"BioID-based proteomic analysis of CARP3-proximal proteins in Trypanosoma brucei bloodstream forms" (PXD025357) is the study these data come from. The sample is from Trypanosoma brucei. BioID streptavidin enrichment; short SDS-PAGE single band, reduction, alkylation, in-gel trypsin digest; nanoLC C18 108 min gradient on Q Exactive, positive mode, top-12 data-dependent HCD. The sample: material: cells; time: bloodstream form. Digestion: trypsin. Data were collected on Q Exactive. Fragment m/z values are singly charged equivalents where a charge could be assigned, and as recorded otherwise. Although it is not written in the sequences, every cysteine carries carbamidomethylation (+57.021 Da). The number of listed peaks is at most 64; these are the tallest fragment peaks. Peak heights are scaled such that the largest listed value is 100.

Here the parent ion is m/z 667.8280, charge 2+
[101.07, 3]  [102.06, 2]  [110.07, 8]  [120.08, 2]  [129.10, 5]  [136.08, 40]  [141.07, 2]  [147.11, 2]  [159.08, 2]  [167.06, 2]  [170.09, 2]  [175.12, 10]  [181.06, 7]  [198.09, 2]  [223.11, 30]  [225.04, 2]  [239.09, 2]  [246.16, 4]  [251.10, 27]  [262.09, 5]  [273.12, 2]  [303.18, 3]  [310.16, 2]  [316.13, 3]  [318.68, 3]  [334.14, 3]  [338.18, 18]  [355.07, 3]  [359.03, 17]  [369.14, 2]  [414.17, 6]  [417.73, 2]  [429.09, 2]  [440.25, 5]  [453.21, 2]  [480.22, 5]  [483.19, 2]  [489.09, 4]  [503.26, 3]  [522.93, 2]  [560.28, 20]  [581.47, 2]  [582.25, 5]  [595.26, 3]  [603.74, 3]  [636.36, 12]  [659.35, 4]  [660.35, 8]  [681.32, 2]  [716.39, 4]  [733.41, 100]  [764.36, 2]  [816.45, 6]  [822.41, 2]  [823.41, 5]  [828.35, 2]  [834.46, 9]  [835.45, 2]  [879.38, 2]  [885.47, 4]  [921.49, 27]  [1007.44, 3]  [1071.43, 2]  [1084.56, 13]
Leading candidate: SYYSTPPVHGAR
Estimated confidence: 99%
PTMs: none
Precursor error: -0.0 ppm
Explained intensity: 63%
Cleavages seen: 8 of 11
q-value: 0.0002
Species: Trypanosoma brucei
Stretches of unproven order: S1-Y2, P7-H9
Explained peaks: 733.41 (y7), 136.08 (imm(Y)), 223.11 (a2), 251.10 (b2), 921.49 (y9), 1084.56 (y10), 636.36 (y6), 175.12 (y1), 834.46 (y8), 110.07 (imm(H)), 414.17 (b3), 816.45 (y8-H2O), 716.39 (y7-NH3), 246.16 (y2), 303.18 (y3), 318.68 (y6++), 483.19 (b4-H2O), 417.73 (y8++)